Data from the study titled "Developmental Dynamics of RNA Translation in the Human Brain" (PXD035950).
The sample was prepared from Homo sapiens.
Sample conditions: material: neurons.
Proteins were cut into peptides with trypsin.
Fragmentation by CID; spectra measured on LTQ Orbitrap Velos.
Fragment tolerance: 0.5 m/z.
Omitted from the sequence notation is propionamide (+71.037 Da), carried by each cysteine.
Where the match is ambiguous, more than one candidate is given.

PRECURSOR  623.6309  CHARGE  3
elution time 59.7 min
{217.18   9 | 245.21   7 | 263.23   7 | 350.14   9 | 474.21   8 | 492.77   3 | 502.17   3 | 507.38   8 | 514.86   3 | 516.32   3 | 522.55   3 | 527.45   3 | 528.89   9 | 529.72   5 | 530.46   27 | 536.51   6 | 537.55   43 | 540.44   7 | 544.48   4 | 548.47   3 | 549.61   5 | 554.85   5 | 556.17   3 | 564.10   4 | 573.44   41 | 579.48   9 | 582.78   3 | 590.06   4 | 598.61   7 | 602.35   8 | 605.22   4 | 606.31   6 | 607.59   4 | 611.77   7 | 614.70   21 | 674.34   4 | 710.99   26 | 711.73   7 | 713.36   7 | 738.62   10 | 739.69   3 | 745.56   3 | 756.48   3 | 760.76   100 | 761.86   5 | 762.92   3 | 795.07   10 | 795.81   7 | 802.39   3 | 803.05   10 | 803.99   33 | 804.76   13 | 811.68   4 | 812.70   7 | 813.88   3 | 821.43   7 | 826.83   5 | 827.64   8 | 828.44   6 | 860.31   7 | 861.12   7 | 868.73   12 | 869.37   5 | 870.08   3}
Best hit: IDRGETHLWSPQVSED (fair)
Fragment assignments:
{217.18   9 <n/a> | 245.21   7 <n/a> | 263.23   7 <y2> | 350.14   9 <y3> | 474.21   8 <n/a> | 492.77   3 <n/a> | 502.17   3 <n/a> | 507.38   8 <b13+++> | 514.86   3 <n/a> | 516.32   3 <n/a> | 522.55   3 <n/a> | 527.45   3 <n/a> | 528.89   9 <n/a> | 529.72   5 <n/a> | 530.46   27 <n/a> | 536.51   6 <n/a> | 537.55   43 <n/a> | 540.44   7 <n/a> | 544.48   4 <n/a> | 548.47   3 <n/a> | 549.61   5 <n/a> | 554.85   5 <n/a> | 556.17   3 <n/a> | 564.10   4 <n/a> | 573.44   41 <n/a> | 579.48   9 <b15+++> | 582.78   3 <n/a> | 590.06   4 <n/a> | 598.61   7 <n/a> | 602.35   8 <n/a> | 605.22   4 <n/a> | 606.31   6 <n/a> | 607.59   4 <n/a> | 611.77   7 <n/a> | 614.70   21 <n/a> | 674.34   4 <y6> | 710.99   26 <b12++> | 711.73   7 <n/a> | 713.36   7 <n/a> | 738.62   10 <n/a> | 739.69   3 <n/a> | 745.56   3 <n/a> | 756.48   3 <n/a> | 760.76   100 <b13++> | 761.86   5 <n/a> | 762.92   3 <n/a> | 795.07   10 <b14-H2O++> | 795.81   7 <n/a> | 802.39   3 <n/a> | 803.05   10 <n/a> | 803.99   33 <b14++> | 804.76   13 <n/a> | 811.68   4 <n/a> | 812.70   7 <n/a> | 813.88   3 <n/a> | 821.43   7 <n/a> | 826.83   5 <n/a> | 827.64   8 <n/a> | 828.44   6 <n/a> | 860.31   7 <n/a> | 861.12   7 <n/a> | 868.73   12 <b15++> | 869.37   5 <n/a> | 870.08   3 <n/a>}